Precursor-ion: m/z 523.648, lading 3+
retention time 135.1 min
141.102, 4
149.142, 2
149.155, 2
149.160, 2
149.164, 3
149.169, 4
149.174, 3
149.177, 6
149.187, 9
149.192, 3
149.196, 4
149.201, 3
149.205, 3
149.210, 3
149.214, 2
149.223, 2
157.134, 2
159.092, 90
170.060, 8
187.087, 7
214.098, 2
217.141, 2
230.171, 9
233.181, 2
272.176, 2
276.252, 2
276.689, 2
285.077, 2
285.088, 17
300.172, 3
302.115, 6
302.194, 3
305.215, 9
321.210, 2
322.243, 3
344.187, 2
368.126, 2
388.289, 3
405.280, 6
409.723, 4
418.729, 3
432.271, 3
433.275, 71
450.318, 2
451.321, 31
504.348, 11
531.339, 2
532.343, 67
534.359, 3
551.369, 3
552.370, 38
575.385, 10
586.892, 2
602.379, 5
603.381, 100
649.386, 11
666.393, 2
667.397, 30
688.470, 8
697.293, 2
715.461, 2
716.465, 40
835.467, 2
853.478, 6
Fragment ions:
- 451.321: y1 +K(+304.21)
- 552.370: y2 +T
- 276.689: y2(2+)
- 667.397: y3 +D
- 853.478: y4 +W
- 433.275: b1 +(+304.21)-Q
- 532.343: b2 +V
- 603.381: b3 +A
- 716.465: b4 +L
- 534.359: y2-H2O
- 649.386: y3-H2O
- 835.467: y4-H2O
- 418.729: y4-NH3(2+)
- 405.280: a1
- 504.348: a2
- 575.385: a3
- 688.470: a4
- 272.176: int(LW-CO)
- 300.172: int(LW)
- 302.115: int(WD)
- 159.092: immonium W
- 305.215: whole tag
Possible peptides:
* (+304.21)-QVALWDTK(+304.21) [secure]
Molecular formula: C60[13C]14H119N13[15N]4O19
Explained intensity: 79%
Bonds covered: 7 of 7
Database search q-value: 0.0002
Source protein: Coronin-1A (Coro1a, O89053)
Observed mass: 1567.922 Da
Residues whose order the peaks leave open: none

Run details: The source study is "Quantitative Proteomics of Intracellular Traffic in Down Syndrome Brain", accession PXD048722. Sample species: Mus musculus. Conditions of this sample: strain: Ts65Dn x B6C3F1 offspring; material: cerebral cortex synaptic fraction; extract: Triton-insoluble synaptic fraction. The protease here was trypsin. The peptides were measured on Orbitrap Fusion.